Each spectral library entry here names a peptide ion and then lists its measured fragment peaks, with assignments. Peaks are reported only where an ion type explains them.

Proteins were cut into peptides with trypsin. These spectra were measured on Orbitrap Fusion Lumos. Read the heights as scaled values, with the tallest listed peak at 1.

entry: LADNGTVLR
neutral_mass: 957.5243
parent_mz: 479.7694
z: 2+
mz_values: [157.133, 158.092, 175.119, 185.128, 230.077, 264.169, 271.177, 288.203, 300.155, 321.684, 387.271, 488.318, 527.325, 545.340, 642.355, 756.399, 757.383, 774.409, 827.434, 828.422, 845.446]
intensity_values: [0.541, 0.021, 0.146, 0.346, 0.017, 0.015, 0.040, 0.113, 0.014, 0.018, 0.152, 0.128, 0.040, 0.651, 0.048, 0.056, 0.265, 1.000, 0.029, 0.128, 0.509]
assignment: ["a2+", "y1-NH3+", "y1+", "b2+", "int DN", "y5-H2O++", "y2-NH3+", "y2+", "b3+", "y6-NH3++", "y3+", "y4+", "y5-H2O+", "y5+", "y6-NH3+", "y7-H2O+", "y7-NH3+", "y7+", "y8-H2O+", "y8-NH3+", "y8+"]
Confidence: near certain

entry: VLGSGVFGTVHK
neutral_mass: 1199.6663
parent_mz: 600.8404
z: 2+
mz_values: [110.071, 120.081, 129.102, 130.086, 147.113, 185.165, 202.082, 213.160, 240.135, 258.144, 266.161, 284.172, 315.168, 466.253, 494.762, 541.308, 688.376, 844.466, 988.518, 1101.600]
intensity_values: [0.041, 1.000, 0.076, 0.068, 0.107, 0.194, 0.014, 0.069, 0.031, 0.109, 0.029, 0.046, 0.015, 0.013, 0.013, 0.047, 0.120, 0.060, 0.293, 0.067]
assignment: ["Imm-H", "Imm-F", "y1-H2O+", "y1-NH3+", "y1+", "a2+", "int GSG", "b2+", "int LGS-H2O", "int LGS", "y2-H2O+", "y2+", "int LGSG", "y9++", "y10++", "y5+", "y6+", "y8+", "y10+", "y11+"]
Confidence: near certain

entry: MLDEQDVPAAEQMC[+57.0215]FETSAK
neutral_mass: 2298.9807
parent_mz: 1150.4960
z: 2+
mz_values: [101.071, 104.053, 120.080, 129.102, 141.101, 147.113, 169.096, 217.081, 217.137, 218.151, 229.119, 240.098, 240.134, 244.092, 245.075, 245.131, 258.108, 305.181, 343.161, 355.124, 358.161, 360.158, 369.175, 373.135, 406.228, 420.134, 437.152, 486.222, 488.161, 497.234, 535.273, 617.260, 628.275, 682.341, 714.279, 732.286, 842.368, 973.414, 1083.461, 1084.438, 1101.466, 1230.511, 1301.540, 1372.580, 1451.625, 1469.637]
intensity_values: [0.037, 0.086, 0.018, 0.018, 0.024, 0.028, 0.029, 0.044, 0.227, 0.029, 0.033, 0.079, 0.060, 0.160, 0.199, 0.076, 0.058, 0.066, 0.066, 0.153, 0.055, 0.280, 0.094, 0.234, 0.121, 0.028, 0.050, 0.039, 0.259, 0.159, 0.068, 0.058, 0.101, 0.106, 0.031, 0.203, 0.271, 0.153, 0.022, 0.066, 0.136, 0.102, 0.054, 0.073, 0.039, 1.000]
assignment: ["Imm-Q", "Imm-M", "Imm-F", "y1-H2O+", "int PA-CO", "y1+", "int PA", "int DE-CO", "a2+", "y2+", "int LD", "int EQ-H2O", "int PAA", "int QD", "int DE", "b2+", "int EQ", "y3+", "int QDV", "int DEQ-H2O", "int LDE", "b3+", "int PAAE", "int DEQ", "y4+", "int QMC[+57.0215]", "int C[+57.0215]FE", "int LDEQ", "int DEQD", "int PAAEQ", "y5+", "b5+", "int PAAEQM", "y6+", "b6-H2O+", "b6+", "y7+", "y8+", "y9-H2O+", "y9-NH3+", "y9+", "y10+", "y11+", "y12+", "y13-H2O+", "y13+"]
Confidence: near certain

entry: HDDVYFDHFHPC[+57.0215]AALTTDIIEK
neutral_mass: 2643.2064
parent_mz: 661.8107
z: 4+
mz_values: [102.055, 110.071, 120.080, 129.102, 130.086, 133.042, 136.075, 147.113, 253.093, 258.144, 276.156, 318.130, 329.126, 330.166, 368.119, 389.240, 400.165, 431.212, 467.184, 502.326, 617.348, 630.262, 666.346, 718.402, 785.811, 819.448, 856.842, 892.351, 913.386, 932.514, 1003.571, 1176.470, 1285.537, 1313.531, 1542.612, 1570.621, 1641.660, 1712.691, 2014.942]
intensity_values: [0.066, 0.829, 0.245, 0.263, 0.136, 0.081, 0.129, 0.280, 0.178, 0.176, 0.188, 0.088, 0.231, 0.081, 0.098, 0.196, 0.157, 0.185, 0.305, 0.128, 0.158, 0.281, 0.097, 0.376, 0.179, 0.603, 0.300, 0.191, 0.178, 0.292, 0.131, 0.374, 0.597, 0.978, 1.000, 0.624, 0.954, 0.181, 0.178]
assignment: ["Imm-E", "Imm-H", "Imm-F", "y1-H2O+", "y1-NH3+", "Imm-C(cam)", "Imm-Y", "y1+", "b2+", "y2-H2O+", "y2+", "int TTD", "int PC[+57.0215]A", "int TDI", "b3+", "y3+", "int PC[+57.0215]AA", "int LTTD", "b4+", "y4+", "y5+", "b5+", "y12++", "y6+", "b12++", "y7+", "b14++", "b7+", "b15++", "y8+", "y9+", "b9+", "a10+", "b10+", "a12+", "b12+", "b13+", "b14+", "y17+"]
Confidence: near certain

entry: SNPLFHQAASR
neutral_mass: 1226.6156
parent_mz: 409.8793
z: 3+
mz_values: [101.071, 110.071, 120.081, 158.092, 174.087, 175.119, 183.149, 185.056, 202.081, 211.143, 262.151, 266.123, 285.135, 333.189, 358.213, 398.217, 404.225, 513.778, 515.259, 532.282, 669.340, 799.387, 816.412, 929.498]
intensity_values: [0.036, 0.276, 0.105, 0.032, 0.061, 0.199, 0.384, 0.190, 0.216, 0.230, 0.077, 0.060, 0.178, 0.101, 0.057, 0.053, 0.374, 0.086, 0.125, 0.531, 1.000, 0.042, 0.496, 0.235]
assignment: ["Imm-Q", "Imm-H", "Imm-F", "y1-NH3+", "a2+", "y1+", "int PL-CO", "b2-NH3+", "b2+", "int PL", "y2+", "int HQ", "int FH", "y3+", "int PLF", "int LFH", "y4+", "y9++", "y5-NH3+", "y5+", "y6+", "y7-NH3+", "y7+", "y8+"]
Confidence: near certain